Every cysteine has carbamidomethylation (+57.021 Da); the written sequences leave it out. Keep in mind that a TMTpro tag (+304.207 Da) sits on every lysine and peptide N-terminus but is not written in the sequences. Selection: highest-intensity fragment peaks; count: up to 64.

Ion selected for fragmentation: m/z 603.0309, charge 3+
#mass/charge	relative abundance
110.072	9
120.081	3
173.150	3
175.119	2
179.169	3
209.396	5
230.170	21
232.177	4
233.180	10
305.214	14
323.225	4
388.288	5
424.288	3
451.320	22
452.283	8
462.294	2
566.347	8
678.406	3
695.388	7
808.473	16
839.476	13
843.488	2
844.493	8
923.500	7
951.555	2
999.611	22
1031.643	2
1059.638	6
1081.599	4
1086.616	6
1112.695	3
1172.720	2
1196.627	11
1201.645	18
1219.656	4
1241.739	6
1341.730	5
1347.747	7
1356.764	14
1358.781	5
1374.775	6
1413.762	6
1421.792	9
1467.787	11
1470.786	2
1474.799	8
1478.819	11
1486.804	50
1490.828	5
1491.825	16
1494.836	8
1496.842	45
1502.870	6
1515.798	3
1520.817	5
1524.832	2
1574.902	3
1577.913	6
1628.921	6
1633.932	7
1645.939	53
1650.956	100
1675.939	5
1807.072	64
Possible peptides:
1) FKDLEDK - 99%
Modifications: only the fixed ones
Formula: C64[13C]21H138N12[15N]6O23
Mass error: -0.0 ppm
Share of listed intensity explained: 27%
Bond coverage: 6 of 6
From protein: Ubiquitin carboxyl-terminal hydrolase (USP14, A0A9F2R4C3)
Organism: Python bivittatus
Residues whose order the peaks leave open: none
Assigned peaks: 1807.07 is parent, 451.32 is y(1), 999.61 is b(3), 808.47 is y(4), 305.21 is intact tag, 1356.76 is b(6), 566.35 is y(2), 452.28 is b(1), 695.39 is y(3), 923.50 is y(5), 1241.74 is b(5), 120.08 is Imm-F, 678.41 is y(6)^2, 1112.70 is b(4), 424.29 is a(1)

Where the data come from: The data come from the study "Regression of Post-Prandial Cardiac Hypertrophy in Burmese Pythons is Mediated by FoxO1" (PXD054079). Sample organism: Python bivittatus. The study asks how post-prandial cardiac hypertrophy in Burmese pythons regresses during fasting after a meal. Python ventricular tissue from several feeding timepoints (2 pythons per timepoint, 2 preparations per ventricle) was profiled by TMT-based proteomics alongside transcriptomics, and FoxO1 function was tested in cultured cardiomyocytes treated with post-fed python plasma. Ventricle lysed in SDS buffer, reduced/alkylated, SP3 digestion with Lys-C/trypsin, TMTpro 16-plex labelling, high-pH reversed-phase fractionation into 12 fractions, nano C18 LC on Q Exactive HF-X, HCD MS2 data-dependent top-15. Experimental condition: material: heart ventricle tissue; mixed: pooled feeding timepoints (TMT multiplex). The enzyme used for digestion was trypsin. MS used: Q Exactive HF-X. Peaks come from MaxQuant's processed lists, in which most multiply charged fragments are given as 1+.